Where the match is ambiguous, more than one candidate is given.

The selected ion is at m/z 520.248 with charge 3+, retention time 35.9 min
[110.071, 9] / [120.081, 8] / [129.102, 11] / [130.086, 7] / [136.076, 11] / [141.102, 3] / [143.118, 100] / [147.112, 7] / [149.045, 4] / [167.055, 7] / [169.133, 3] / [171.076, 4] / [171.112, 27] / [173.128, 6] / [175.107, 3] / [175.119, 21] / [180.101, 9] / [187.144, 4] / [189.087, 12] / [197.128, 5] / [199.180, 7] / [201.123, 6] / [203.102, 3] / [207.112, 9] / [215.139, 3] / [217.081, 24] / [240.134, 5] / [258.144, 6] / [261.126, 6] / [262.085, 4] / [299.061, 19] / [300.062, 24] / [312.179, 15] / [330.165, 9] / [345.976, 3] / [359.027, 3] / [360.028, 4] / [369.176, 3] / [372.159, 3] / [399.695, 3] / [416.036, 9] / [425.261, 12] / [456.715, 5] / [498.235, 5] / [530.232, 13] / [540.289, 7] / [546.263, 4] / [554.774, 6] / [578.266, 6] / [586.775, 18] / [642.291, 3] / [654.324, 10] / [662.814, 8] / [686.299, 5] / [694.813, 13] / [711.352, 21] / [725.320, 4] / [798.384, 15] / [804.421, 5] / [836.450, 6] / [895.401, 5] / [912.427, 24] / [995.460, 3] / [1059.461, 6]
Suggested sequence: GLSELM[Oxidation]NSGNDIHR
Confidence: confident
Modified residues: oxidation on M6; Molecular formula: C62H103N21O24S; Monoisotopic mass: 1557.7206 Da; Observed mass: 1557.722 Da
Fragment assignments:
110.071: imm(H)
143.118: a2+
171.112: b2+
173.128: LS-CO internal
175.119: y1+
189.087: SE-CO internal
201.123: LS internal
217.081: SE internal
240.134: b3-H2O+
258.144: b3+
261.126: LM[Oxidation] internal
262.085: M[Oxidation]N internal
312.179: y2+
330.165: LSE internal
369.176: b4-H2O+
399.695: y7++
425.261: y3+
456.715: y8++
498.235: y9-CH4SO++
530.232: y9++
540.289: y4+
554.774: y10-CH4SO++
578.266: y10-NH3++
586.775: y10++
642.291: y11-H2O++
654.324: y5+
662.814: y12-CH4SO++
686.299: y12-NH3++
694.813: y12++
711.352: y6+
798.384: y7+
895.401: y8-NH3+
912.427: y8+
995.460: y9-CH4SO+
1059.461: y9+

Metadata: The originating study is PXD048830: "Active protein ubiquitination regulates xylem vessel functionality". The sample material stems from Arabidopsis thaliana. Arabidopsis seedlings carrying inducible VND7-VP16-GR, vector control, and seiv6 or seiv9 suppressor mutants were treated with dexamethasone or DMSO for 6 h. Ubiquitinated peptides were enriched and profiled to see how VND7 induction changes ubiquitination and how seiv mutations disturb it. The sample was digested using trypsin. Instrument: Q Exactive Plus, HCD.